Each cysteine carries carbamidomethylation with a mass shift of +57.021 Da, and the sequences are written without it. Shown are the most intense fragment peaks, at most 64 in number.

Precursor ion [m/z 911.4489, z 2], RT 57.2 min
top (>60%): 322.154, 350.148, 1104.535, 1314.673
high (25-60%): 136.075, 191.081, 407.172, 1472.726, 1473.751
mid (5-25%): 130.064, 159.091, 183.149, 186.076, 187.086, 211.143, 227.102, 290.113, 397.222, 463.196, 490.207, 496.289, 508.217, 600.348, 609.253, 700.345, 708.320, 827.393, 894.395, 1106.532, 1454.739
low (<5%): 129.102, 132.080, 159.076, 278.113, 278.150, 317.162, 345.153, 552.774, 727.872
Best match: YWGTPIPLWVSEDMK
Assignment confidence: 99%
Modifications: none; Molecular formula: C87H124N18O23S; Monoisotopic mass: 1820.8807 Da; Matched intensity: 73%; Cleavages seen: 8 of 14; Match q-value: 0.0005; Observed mass: 1820.883 Da; Residues the ladder does not order: Y1-W2, P5-I6, P7-L8, S11-D13, M14-K15
Fragment annotation: y1-H2O = 129.102, imm(Y) = 136.075, GT internal = 159.076, imm(W) = 159.091, PI-CO internal = 183.149, PI internal = 211.143, y2 = 278.150, a2 = 322.154, WGT internal = 345.153, b2 = 350.148, PLW internal = 397.222, b3 = 407.172, b4-H2O = 490.207, PLWV internal = 496.289, b4 = 508.217, y9^2 = 552.774, y5 = 609.253, b6-H2O = 700.345, y6 = 708.320, y13-H2O^2 = 727.872, y7 = 894.395, y9 = 1104.535, y11 = 1314.673, y13-H2O = 1454.739

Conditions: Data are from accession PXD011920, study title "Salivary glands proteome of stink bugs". Salivary glands of four mature females per species dissected, sonicated in extraction buffer, centrifuged; reduced, alkylated, 2D Clean-Up Kit, in-solution trypsin digestion; nanoLC-ESI Q Exactive Plus, positive mode. The sample: material: salivary glands (mature females); extract: soluble protein, trypsin digest. The protease here was trypsin. The experiment used Q Exactive Plus as its mass spectrometer.